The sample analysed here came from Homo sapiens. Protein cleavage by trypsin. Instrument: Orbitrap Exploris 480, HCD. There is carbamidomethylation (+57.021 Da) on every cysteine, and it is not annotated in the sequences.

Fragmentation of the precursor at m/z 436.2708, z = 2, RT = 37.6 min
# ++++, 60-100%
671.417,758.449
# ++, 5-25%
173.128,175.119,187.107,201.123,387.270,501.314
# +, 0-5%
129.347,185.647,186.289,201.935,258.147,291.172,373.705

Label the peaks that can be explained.
| m/z | ion |
|---|---|
| 173.128 | a2+ |
| 175.119 | y1+ |
| 201.123 | b2+ |
| 258.147 | b3+ |
| 387.270 | y3+ |
| 501.314 | y4+ |
| 671.417 | y6+ |
| 758.449 | y7+ |

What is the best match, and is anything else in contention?
ISGLNVLR
Assignment confidence: confident